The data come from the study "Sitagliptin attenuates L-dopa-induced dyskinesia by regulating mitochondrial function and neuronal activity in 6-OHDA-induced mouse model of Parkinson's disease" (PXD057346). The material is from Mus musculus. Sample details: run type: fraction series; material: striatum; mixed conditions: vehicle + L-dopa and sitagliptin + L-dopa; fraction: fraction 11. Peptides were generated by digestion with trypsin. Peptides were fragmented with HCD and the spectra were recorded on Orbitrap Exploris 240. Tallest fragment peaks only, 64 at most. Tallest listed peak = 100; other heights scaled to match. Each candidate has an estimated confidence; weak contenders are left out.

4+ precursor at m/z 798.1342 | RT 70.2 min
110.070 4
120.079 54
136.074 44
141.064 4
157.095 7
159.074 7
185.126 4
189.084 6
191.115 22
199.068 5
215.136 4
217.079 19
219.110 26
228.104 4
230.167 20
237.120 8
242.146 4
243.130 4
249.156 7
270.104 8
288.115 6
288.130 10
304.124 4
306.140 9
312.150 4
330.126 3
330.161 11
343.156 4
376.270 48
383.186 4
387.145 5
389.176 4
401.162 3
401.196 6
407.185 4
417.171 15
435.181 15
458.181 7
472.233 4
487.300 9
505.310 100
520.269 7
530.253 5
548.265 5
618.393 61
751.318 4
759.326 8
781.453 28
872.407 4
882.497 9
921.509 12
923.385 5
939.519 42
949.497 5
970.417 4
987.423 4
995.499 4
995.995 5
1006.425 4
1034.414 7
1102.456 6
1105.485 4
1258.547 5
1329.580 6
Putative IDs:
- FASEIAGVDDLGTTGRGNDM(ox)QVGTYIEK(tmt) | strong
Modifications: oxidation on M20 and a TMT 6/10/11-plex tag on K28
Calculated monoisotopic mass: 3188.5499 Da
Mass error: -13.2 ppm
Share of listed intensity explained: 85%
Source protein: NADH-ubiquinone oxidoreductase 75 kDa subunit, mitochondrial (Ndufs1, Q91VD9)
Residues: 185-212
Taxon: Mus musculus
Observed mass: 3188.508 Da
Ion assignments:
110.070 4 ?
120.079 54 Imm-F
136.074 44 Imm-Y
141.064 4 AS-H2O internal
157.095 7 GV internal
159.074 7 AS internal
185.126 4 IA internal
189.084 6 SE-CO internal
191.115 22 a(2)
199.068 5 SE-H2O internal
215.136 4 EI-CO internal
217.079 19 SE internal
219.110 26 b(2)
228.104 4 ?
230.167 20 cleaved tag
237.120 8 ?
242.146 4 IAG internal
243.130 4 EI internal
249.156 7 ?
270.104 8 ASE-H2O internal
288.115 6 ASE internal
288.130 10 b(3)-H2O
304.124 4 ?
306.140 9 b(3)
312.150 4 SEI-H2O internal
330.126 3 VDD internal
330.161 11 SEI internal
343.156 4 AGVD internal
376.270 48 y(1)
383.186 4 ?
387.145 5 GVDD internal
389.176 4 ?
401.162 3 DDLG internal
401.196 6 ASEI internal
407.185 4 a(4)
417.171 15 b(4)-H2O
435.181 15 b(4)
458.181 7 ?
472.233 4 ?
487.300 9 y(2)-H2O
505.310 100 y(2)
520.269 7 a(5)
530.253 5 b(5)-H2O
548.265 5 b(5)
618.393 61 y(3)
751.318 4 ?
759.326 8 ?
781.453 28 y(4)
872.407 4 b(9)-H2O
882.497 9 y(5)
921.509 12 y(6)-H2O
923.385 5 ?
939.519 42 y(6)
949.497 5 ?
970.417 4 ?
987.423 4 b(10)-H2O
995.499 4 ?
995.995 5 ?
1006.425 4 ?
1034.414 7 ?
1102.456 6 ?
1105.485 4 ?
1258.547 5 ?
1329.580 6 ?